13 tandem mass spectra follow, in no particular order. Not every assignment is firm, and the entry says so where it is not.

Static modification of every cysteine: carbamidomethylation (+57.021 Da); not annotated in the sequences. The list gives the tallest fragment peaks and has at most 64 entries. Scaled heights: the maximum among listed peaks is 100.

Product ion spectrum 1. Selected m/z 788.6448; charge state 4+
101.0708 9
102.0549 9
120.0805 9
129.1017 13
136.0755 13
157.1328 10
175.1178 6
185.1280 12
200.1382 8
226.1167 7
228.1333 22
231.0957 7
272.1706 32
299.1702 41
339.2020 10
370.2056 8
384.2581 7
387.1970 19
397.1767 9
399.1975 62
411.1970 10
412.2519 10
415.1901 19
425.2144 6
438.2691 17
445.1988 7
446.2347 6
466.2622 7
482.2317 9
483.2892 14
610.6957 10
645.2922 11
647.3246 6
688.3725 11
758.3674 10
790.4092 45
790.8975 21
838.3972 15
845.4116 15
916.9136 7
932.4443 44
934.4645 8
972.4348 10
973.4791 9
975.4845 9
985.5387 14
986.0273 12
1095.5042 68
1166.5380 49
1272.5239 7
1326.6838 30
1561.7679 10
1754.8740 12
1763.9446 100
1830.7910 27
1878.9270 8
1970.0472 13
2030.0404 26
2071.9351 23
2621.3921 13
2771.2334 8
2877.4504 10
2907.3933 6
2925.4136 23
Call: VQEVQQVSTNKRPLWFICSGM(ox)GTQWR
Match confidence: low, 60%
Measured neutral mass: 3150.550 Da
Fragment ions:
101.0708 → immonium Q
102.0549 → immonium E
120.0805 → immonium F
175.1178 → y1
200.1382 → a2
228.1333 → b2
647.3246 → y5
975.4845 → y24(3+)
2907.3933 → y24-NH3

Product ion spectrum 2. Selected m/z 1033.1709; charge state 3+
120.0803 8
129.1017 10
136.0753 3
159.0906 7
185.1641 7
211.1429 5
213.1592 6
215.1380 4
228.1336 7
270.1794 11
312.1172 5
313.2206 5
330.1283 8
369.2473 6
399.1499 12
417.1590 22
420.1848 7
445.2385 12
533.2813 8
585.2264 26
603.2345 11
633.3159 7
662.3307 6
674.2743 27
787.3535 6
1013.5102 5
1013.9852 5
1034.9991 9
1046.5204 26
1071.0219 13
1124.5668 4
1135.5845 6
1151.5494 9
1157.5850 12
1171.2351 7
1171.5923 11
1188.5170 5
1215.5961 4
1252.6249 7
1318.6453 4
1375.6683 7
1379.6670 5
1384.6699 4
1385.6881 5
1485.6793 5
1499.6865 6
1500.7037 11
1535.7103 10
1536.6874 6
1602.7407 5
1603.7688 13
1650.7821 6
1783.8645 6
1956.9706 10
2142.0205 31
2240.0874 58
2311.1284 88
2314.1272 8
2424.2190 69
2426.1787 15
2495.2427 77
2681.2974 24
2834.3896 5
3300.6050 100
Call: (ac)-ATDSWALAVDEQEAAAESLSNLHLKEEK
Match confidence: high, 90%
Modified residues: acetylation on the N-terminus
Share of listed intensity explained: 53%
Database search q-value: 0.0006
Measured neutral mass: 3096.491 Da
Residues whose order the peaks leave open: A1-D3, E11-L24, K25-K28
Fragment ions:
129.1017 → y1-H2O
159.0906 → immonium W
228.1336 → int NL
312.1172 → b3-H2O
330.1283 → b3
399.1499 → b4-H2O
417.1590 → b4
533.2813 → y4
585.2264 → b5-H2O
603.2345 → b5
674.2743 → b6
787.3535 → b7
1013.5102 → y18(2+)
1071.0219 → y19(2+)
1375.6683 → y25-H2O(2+)
1384.6699 → y25(2+)
2240.0874 → y20
2311.1284 → y21
2424.2190 → y22
2495.2427 → y23
2681.2974 → y24

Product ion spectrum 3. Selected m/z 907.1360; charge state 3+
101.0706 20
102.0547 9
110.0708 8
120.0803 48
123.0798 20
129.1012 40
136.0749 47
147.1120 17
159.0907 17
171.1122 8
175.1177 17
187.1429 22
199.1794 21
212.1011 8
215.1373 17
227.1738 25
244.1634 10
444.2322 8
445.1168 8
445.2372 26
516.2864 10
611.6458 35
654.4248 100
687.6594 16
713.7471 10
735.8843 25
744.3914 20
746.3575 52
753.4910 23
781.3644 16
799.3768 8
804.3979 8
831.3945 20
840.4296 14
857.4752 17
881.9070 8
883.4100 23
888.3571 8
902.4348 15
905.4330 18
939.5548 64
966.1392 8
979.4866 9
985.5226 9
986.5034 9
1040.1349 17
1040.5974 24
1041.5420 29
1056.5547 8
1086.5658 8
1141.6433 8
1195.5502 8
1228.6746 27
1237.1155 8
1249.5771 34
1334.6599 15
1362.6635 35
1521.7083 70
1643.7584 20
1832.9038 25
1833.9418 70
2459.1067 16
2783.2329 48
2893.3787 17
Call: KTFSHELSDFGLESTTGEVPVVAIR
Match confidence: high, 90%
Modified residues: none
Share of listed intensity explained: 37%
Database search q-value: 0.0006
Taxon: Mus musculus
Measured neutral mass: 2718.386 Da
Residues whose order the peaks leave open: K1-G11, G17-E18, P20-I24
Fragment ions:
102.0547 → immonium E
110.0708 → immonium H
120.0803 → immonium F
175.1177 → y1
654.4248 → y6
746.3575 → b13(2+)
753.4910 → y7
781.3644 → b14-NH3(2+)
831.3945 → b15-H2O(2+)
881.9070 → b16-H2O(2+)
939.5548 → y9
986.5034 → y19-H2O(2+)
1040.5974 → y10
1141.6433 → y11
1228.6746 → y12
1237.1155 → y23-NH3(2+)
1249.5771 → b11
1334.6599 → a12
1362.6635 → b12

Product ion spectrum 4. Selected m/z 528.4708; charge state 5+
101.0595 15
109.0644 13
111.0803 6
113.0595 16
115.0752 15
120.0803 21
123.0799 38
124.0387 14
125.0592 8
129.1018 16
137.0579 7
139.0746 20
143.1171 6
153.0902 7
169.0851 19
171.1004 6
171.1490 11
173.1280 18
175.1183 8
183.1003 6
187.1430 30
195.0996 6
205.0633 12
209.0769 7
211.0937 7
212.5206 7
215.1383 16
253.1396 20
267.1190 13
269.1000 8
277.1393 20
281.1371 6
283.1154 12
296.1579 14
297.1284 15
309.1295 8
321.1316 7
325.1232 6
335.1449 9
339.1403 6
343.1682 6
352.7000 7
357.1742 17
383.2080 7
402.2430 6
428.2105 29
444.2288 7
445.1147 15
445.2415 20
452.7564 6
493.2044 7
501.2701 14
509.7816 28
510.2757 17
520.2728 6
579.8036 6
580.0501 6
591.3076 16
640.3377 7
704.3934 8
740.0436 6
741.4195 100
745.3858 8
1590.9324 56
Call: GM(ox)SISDLAGKLSTDDLNSLIAHAHR
Match confidence: high, 90%
Modified residues: oxidation on M2
Share of listed intensity explained: 18%
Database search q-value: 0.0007
Taxon: Mus musculus
Measured neutral mass: 2637.318 Da
Residues whose order the peaks leave open: G1-M2, S3-I4, S5-L7, A8-L16, S18-L19, H22-H24
Fragment ions:
175.1183 → y1
205.0633 → b2
296.1579 → y5(2+)
352.7000 → y6(2+)
428.2105 → b5-CH4SO
452.7564 → y8(2+)
501.2701 → y9-NH3(2+)
509.7816 → y9(2+)
520.2728 → y4
591.3076 → y5
640.3377 → y18(3+)
704.3934 → y6
745.3858 → y21(3+)

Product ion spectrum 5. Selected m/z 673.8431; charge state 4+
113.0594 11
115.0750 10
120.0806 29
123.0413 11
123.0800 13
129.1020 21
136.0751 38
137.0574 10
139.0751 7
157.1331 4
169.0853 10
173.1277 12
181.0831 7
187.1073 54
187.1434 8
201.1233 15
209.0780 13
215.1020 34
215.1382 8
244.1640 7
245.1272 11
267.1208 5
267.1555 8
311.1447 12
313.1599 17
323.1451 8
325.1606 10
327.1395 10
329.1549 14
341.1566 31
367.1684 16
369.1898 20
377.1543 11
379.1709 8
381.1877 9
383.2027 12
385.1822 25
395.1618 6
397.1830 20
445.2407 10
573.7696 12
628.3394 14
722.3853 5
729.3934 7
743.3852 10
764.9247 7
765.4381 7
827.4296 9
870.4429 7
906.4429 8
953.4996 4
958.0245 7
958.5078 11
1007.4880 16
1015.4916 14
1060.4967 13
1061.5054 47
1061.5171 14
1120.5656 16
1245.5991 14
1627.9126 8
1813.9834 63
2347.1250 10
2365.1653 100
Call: DVLPNNRQLYEMVLTYSFHQPK
Match confidence: high, 90%
Modified residues: none
Share of listed intensity explained: 33%
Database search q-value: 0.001
Taxon: Mus musculus
Measured neutral mass: 2691.343 Da
Residues whose order the peaks leave open: D1-V2, P4-V13, S17-Q20, P21-K22
Fragment ions:
120.0806 → immonium F
129.1020 → y1-H2O
136.0751 → immonium Y
187.1073 → a2
215.1020 → b2
244.1640 → y2
743.3852 → y6
906.4429 → y7
1007.4880 → y8
1120.5656 → y9
2365.1653 → y19

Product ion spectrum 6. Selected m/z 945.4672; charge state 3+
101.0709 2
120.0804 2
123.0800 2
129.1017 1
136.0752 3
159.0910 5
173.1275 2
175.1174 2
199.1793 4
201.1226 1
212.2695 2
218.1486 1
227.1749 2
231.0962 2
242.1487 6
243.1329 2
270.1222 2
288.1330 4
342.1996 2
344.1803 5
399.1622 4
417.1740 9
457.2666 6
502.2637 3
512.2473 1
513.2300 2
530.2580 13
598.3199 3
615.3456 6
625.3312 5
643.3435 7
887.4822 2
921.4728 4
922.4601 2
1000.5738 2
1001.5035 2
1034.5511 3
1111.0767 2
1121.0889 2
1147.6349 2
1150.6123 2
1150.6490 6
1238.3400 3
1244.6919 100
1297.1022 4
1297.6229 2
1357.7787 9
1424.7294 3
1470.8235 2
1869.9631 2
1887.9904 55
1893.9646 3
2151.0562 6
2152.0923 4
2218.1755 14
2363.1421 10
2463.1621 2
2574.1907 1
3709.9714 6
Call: LQETPDPWQSLDPFDSLESKVFQK
Match confidence: low, 60%
Measured neutral mass: 2833.380 Da
Fragment ions:
101.0709 → immonium Q
120.0804 → immonium F
129.1017 → y1-H2O
159.0910 → immonium W
242.1487 → b2
1297.1022 → y22(2+)
1424.7294 → y12
2151.0562 → y18
2363.1421 → y20

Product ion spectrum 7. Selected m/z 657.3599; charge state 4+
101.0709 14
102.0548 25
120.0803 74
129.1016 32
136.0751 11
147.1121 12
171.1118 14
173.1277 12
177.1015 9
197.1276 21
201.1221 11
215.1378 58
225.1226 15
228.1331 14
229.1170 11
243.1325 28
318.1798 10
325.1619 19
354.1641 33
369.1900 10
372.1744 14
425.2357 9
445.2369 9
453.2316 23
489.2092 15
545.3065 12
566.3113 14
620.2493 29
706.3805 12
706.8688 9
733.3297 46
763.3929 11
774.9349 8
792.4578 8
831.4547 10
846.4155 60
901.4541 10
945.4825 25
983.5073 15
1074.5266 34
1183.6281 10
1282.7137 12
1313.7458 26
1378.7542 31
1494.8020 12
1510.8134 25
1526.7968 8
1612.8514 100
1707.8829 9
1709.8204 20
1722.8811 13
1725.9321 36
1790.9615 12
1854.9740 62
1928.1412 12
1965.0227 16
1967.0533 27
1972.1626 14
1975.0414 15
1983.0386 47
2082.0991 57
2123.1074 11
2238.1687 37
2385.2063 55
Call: LGFAGVVQEISFGTTKDKM(ox)LVIEK
Match confidence: high, 90%
Modified residues: oxidation on M19
Share of listed intensity explained: 41%
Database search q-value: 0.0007
Taxon: Mus musculus
Measured neutral mass: 2625.410 Da
Residues whose order the peaks leave open: L1-G2, A4-V6, S11-F12, G13-V21, I22-E23
Fragment ions:
101.0709 → immonium Q
102.0548 → immonium E
120.0803 → immonium F
129.1016 → y1-H2O
147.1121 → y1
171.1118 → b2
228.1331 → int AGV
318.1798 → b3
545.3065 → b6
983.5073 → y17-NH3(2+)
1378.7542 → y12
1612.8514 → y14
1725.9321 → y15
1854.9740 → y16
1965.0227 → y17-H2O
1983.0386 → y17
2082.0991 → y18
2238.1687 → b21

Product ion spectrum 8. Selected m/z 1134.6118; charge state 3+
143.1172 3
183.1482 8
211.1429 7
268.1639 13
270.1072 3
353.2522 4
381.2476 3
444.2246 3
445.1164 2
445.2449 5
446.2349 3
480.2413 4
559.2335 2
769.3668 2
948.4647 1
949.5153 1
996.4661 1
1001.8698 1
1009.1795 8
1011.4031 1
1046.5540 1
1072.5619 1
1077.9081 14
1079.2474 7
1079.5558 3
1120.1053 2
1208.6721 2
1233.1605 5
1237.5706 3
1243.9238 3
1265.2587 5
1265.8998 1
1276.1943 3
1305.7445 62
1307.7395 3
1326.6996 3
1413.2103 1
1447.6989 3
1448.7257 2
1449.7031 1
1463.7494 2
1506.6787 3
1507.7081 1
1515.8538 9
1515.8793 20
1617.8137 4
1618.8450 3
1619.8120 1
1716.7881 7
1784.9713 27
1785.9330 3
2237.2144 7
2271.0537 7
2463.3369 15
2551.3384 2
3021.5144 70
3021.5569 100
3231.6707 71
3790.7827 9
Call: GIPLPTGDTSPEPELLPGDPLPPPKEVINGNIK
Match confidence: high, 90%
Modified residues: none
Share of listed intensity explained: 64%
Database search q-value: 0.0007
Taxon: Mus musculus
Measured neutral mass: 3400.814 Da
Residues whose order the peaks leave open: G1-I2, P5-S10, P11-L16, P17-D19, P20-L21, P22-K33
Fragment ions:
143.1172 → a2
183.1482 → int IP-CO
211.1429 → int IP
268.1639 → b3
270.1072 → int PGD
353.2522 → a4
381.2476 → b4
480.2413 → int PGDPL
559.2335 → int PTGDTS
1077.9081 → y31(3+)
1305.7445 → y12
1515.8793 → y14
1617.8137 → b16
1784.9713 → y17
2463.3369 → y23
3021.5569 → y29
3231.6707 → y31

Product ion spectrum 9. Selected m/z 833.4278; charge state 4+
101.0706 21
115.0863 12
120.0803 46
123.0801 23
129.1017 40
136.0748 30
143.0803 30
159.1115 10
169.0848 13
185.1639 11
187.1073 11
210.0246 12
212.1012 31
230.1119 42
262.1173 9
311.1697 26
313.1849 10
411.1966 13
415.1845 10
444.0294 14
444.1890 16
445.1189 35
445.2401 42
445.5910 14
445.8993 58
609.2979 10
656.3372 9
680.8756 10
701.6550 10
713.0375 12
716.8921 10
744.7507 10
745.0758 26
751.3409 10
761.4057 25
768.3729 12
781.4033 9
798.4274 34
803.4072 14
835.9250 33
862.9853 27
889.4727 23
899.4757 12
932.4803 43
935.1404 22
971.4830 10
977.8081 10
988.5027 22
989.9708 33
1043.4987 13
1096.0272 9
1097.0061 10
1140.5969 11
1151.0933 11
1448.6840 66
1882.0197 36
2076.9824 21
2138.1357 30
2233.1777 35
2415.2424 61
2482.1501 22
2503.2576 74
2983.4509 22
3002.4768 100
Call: AASVAENCINYQQGTPHKLFLVQTVQQASK
Match confidence: high, 90%
Modified residues: only the fixed ones
Share of listed intensity explained: 40%
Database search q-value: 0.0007
Taxon: Mus musculus
Measured neutral mass: 3329.682 Da
Residues whose order the peaks leave open: E6-I9, G14-V22, T24-K30
Fragment ions:
101.0706 → immonium Q
115.0863 → a2
120.0803 → immonium F
129.1017 → y1-H2O
136.0748 → immonium Y
143.0803 → b2
212.1012 → b3-H2O
230.1119 → b3
311.1697 → b4-H2O
445.2401 → y8(2+)
761.4057 → y7
889.4727 → y8
977.8081 → y25(3+)
1151.0933 → y20(2+)
1882.0197 → y17
2138.1357 → y19
2415.2424 → y21
3002.4768 → y26

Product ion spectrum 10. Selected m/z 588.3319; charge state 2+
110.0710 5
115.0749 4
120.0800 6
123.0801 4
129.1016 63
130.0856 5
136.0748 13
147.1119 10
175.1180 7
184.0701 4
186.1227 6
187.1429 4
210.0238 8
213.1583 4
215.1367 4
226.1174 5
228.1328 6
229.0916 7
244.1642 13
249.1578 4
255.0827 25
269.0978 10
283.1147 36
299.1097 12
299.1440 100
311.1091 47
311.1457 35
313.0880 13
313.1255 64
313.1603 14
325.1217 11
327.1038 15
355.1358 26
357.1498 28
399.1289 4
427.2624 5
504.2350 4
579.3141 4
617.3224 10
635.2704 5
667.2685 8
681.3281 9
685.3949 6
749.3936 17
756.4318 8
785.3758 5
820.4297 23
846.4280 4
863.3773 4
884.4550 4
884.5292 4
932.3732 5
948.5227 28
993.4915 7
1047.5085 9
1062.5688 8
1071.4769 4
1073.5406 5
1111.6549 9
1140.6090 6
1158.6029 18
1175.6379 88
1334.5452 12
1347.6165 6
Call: LNKASINM(ox)LR
Match confidence: high, 90%
Modified residues: oxidation on M8
Share of listed intensity explained: 12%
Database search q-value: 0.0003
Measured neutral mass: 1174.649 Da
Residues whose order the peaks leave open: S5-L9
Fragment ions:
175.1180 → y1
228.1328 → b2
427.2624 → b4
685.3949 → y6-CH4SO
749.3936 → y6
756.4318 → y7-CH4SO
820.4297 → y7
884.5292 → y8-CH4SO
948.5227 → y8
1062.5688 → y9

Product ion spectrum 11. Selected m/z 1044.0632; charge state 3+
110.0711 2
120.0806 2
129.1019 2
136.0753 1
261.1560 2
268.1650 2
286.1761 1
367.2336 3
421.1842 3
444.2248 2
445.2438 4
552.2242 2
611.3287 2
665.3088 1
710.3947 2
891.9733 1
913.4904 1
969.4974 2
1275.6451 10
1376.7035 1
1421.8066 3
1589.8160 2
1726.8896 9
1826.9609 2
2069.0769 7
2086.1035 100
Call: none found
Measured neutral mass: 3129.168 Da

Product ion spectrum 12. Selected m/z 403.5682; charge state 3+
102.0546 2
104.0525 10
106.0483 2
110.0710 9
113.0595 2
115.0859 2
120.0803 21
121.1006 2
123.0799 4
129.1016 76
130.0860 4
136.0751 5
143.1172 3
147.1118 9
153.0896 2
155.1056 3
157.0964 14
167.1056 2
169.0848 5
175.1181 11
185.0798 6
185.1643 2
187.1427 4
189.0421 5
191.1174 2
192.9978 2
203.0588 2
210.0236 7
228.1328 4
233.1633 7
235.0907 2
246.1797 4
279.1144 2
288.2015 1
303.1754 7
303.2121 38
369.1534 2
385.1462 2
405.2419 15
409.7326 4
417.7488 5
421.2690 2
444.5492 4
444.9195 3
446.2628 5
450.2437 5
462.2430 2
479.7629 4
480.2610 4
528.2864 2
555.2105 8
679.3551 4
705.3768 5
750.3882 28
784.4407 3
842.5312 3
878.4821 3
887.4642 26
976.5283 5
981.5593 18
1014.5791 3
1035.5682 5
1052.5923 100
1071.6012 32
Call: GVAFIRFDKR
Match confidence: moderate, 70%
Measured neutral mass: 1207.683 Da
Fragment ions:
120.0803 → immonium F
129.1016 → a2
157.0964 → b2
175.1181 → y1
228.1328 → b3
303.2121 → y2
417.7488 → y6(2+)
981.5593 → y7
1035.5682 → y8-NH3
1052.5923 → y8

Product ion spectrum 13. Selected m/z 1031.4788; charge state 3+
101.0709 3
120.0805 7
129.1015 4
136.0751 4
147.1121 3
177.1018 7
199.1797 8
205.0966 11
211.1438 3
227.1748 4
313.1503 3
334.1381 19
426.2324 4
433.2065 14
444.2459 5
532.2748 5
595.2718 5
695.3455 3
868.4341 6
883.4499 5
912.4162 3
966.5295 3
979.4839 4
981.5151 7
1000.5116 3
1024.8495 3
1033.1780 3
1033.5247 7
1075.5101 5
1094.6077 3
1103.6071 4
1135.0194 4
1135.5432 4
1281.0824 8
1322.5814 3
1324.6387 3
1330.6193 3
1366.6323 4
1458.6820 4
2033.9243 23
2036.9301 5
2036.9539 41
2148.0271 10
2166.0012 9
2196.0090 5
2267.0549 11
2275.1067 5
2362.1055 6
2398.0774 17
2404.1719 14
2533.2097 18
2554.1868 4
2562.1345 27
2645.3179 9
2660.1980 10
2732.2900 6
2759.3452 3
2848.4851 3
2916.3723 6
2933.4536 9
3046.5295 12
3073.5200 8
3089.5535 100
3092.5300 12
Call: FDYDFFQLERAAAEGASADKLGAADGGDGK
Match confidence: very low, 30%
Measured neutral mass: 3091.415 Da
Fragment ions:
101.0709 → immonium Q
120.0805 → immonium F
129.1015 → y1-H2O
136.0751 → immonium Y
147.1121 → y1
433.2065 → y5
695.3455 → y16(2+)
1330.6193 → b25(2+)
2660.1980 → b25

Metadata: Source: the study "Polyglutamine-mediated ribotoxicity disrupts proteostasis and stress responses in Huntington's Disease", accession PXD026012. Species in the dataset: Homo sapiens and Mus musculus. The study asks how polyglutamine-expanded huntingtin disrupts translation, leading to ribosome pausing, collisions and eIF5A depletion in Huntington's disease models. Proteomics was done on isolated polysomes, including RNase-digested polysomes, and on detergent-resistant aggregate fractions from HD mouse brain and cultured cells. Protein digestion was performed with trypsin. Processing: isotope clusters collapsed and converted to charge 1; other peaks left as measured.